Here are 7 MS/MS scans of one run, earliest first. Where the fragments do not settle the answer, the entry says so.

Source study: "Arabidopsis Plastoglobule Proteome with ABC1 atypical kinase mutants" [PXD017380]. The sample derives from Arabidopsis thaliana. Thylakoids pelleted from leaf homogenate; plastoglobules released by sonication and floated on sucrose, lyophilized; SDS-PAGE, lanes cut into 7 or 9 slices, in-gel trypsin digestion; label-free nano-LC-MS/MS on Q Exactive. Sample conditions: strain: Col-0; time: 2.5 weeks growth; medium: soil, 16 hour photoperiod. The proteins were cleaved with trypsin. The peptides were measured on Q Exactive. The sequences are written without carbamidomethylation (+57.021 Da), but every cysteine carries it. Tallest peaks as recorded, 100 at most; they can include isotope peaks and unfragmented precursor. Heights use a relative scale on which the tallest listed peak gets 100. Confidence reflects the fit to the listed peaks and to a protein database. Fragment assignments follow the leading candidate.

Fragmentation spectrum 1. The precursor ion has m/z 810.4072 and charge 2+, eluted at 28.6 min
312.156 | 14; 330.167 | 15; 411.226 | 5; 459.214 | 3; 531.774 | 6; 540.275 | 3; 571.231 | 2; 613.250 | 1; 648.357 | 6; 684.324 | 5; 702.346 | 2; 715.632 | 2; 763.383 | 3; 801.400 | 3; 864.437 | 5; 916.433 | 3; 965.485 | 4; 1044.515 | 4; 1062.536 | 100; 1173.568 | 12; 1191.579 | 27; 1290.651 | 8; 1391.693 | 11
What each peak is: {"648.357": "y6", "763.383": "y7", "864.437": "y8", "965.485": "y9", "1062.536": "y10", "531.774": "y10 2+", "1191.579": "y11", "1290.651": "y12", "1391.693": "y13", "330.167": "b3", "1044.515": "y10-H2O", "1173.568": "y11-H2O", "312.156": "b3-H2O", "411.226": "b4-H2O", "540.275": "b5-H2O", "801.400": "precursor-H2O 2+"}
Peptide: VETVEPTTDSSIVDK
ID confidence: 0.99
Modified residues: none
Error: +3.8 ppm
Measured neutral mass: 1618.800 Da

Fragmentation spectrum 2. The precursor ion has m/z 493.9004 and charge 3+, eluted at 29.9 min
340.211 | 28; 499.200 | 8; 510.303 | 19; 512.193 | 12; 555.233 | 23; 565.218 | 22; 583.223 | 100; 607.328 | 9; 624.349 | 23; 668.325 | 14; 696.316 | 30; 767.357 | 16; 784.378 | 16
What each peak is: {"510.303": "y5", "624.349": "y6", "784.378": "y7", "512.193": "b5", "583.223": "b6", "696.316": "b7", "607.328": "y6-NH3", "767.357": "y7-NH3", "565.218": "b6-H2O", "555.233": "a6"}
Peptide: EHGMGAICNGIALH
ID confidence: 0.90
Modified residues: only the fixed ones
Error: +2.4 ppm
Measured neutral mass: 1478.679 Da

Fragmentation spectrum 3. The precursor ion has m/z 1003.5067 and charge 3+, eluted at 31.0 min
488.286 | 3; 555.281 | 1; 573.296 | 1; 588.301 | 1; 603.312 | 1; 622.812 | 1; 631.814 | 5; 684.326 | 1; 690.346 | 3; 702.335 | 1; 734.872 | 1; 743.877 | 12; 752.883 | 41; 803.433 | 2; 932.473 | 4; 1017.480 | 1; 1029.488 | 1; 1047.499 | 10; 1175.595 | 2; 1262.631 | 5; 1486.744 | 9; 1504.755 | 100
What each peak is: no assignments
Peptide: no confident match
Measured neutral mass: 3007.498 Da

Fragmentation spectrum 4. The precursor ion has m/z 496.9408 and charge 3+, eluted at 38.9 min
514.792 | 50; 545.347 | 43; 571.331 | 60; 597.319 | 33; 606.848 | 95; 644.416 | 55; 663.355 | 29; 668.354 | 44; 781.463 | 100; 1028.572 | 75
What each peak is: {"545.347": "y4", "644.416": "y5", "1028.572": "y8", "514.792": "y8 2+", "571.331": "y9 2+", "606.848": "y10 2+"}
Peptide: FEALGW[Trp->Kynurenin]HVIWVK
ID confidence: 0.85
Modified residues: oxidation to kynurenine on W6
Error: +5.4 ppm
Measured neutral mass: 1487.801 Da

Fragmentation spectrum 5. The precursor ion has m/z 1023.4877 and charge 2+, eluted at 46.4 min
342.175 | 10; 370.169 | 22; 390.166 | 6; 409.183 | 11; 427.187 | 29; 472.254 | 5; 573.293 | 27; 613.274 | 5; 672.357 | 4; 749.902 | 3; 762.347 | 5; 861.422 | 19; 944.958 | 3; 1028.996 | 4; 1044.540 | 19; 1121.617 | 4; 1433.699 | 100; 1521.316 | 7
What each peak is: {"573.293": "y5", "672.357": "y6", "1044.540": "y9", "1433.699": "y12", "370.169": "b3", "427.187": "b4", "613.274": "b5", "409.183": "b4-H2O", "342.175": "a3", "390.166": "int PYE", "472.254": "int PFQV", "762.347": "int PYEPFQ"}
Peptide: [Formyl]-NNLGWPYEPFQVPDDVK
ID confidence: 0.40
Measured neutral mass: 2044.961 Da

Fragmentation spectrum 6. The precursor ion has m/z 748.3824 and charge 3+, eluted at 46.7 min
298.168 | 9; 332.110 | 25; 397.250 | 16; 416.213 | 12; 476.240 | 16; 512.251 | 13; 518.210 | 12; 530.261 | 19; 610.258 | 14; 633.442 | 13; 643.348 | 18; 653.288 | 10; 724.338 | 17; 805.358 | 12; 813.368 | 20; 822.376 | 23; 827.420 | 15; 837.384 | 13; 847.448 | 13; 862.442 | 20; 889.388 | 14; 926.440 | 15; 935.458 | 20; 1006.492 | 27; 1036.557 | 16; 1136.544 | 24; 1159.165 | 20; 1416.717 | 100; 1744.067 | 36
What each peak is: {"476.240": "y5", "822.376": "y7", "935.458": "y8", "1006.492": "y9", "1416.717": "y13", "332.110": "b3", "518.210": "b5", "827.420": "b8", "805.358": "y7-NH3"}
Peptide: DTDVSPIVPALEAIW[Dioxidation]QNSAGK
ID confidence: 0.40
Measured neutral mass: 2242.125 Da

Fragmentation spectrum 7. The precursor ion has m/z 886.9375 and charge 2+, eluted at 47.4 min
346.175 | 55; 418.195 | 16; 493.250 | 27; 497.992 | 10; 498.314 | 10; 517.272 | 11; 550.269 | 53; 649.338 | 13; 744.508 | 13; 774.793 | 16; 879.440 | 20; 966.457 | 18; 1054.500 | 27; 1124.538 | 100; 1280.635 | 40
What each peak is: {"517.272": "y5", "879.440": "y8", "966.457": "y9", "1124.538": "y11", "1280.635": "y13", "346.175": "b3", "493.250": "b4", "550.269": "b5", "649.338": "b6"}
Peptide: [Formyl]-GFIFGVASSAYQVEGGR
ID confidence: 0.40
Measured neutral mass: 1771.860 Da